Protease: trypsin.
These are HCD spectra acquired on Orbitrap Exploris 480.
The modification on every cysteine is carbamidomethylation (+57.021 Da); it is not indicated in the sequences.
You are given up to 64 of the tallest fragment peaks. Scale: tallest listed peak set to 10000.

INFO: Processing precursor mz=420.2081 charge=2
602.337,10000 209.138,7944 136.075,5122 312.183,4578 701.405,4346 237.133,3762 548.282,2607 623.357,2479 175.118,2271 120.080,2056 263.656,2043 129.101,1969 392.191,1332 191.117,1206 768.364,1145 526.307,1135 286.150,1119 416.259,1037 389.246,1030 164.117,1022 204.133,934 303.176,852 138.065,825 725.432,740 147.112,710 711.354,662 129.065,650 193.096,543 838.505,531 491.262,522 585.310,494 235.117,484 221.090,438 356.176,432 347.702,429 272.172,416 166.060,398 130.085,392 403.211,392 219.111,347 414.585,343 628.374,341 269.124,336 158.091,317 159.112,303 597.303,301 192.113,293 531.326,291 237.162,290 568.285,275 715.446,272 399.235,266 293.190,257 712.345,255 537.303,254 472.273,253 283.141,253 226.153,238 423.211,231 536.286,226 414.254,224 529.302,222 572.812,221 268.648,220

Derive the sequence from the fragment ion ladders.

The neutral mass of the precursor (m/z 420.2081, 2+) is 838.402 Da.

y ladder, read from the C-terminal end, beginning with water plus a proton (19.018):
y1 147.112: +128.094 = K
y2 204.133: +57.021 = G
y4 392.191: +188.058 = a gap, perhaps G + M
y5 491.262: +99.071 = V
y6 548.282: +57.020 = G
y7 711.354: +163.072 = Y
y8 768.364: +57.010 = G
Mass difference, last y ion to MH+: 71.04 = A

Partial sequence: AGYGV(188.058 Da)GK.

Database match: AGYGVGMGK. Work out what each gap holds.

- GM: calculated 188.062, observed 188.058
Its calculated mass is 838.401 Da, and the precursor gives 838.402.

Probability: 0.99
Explained peaks: b2 (129.07), y1-H2O (129.10), y1-NH3 (130.09), imm. Y (136.08), y1 (147.11), y2 (204.13), y7²⁺ (356.18), y4 (392.19), y5 (491.26), y6 (548.28), y7 (711.35), y8 (768.36)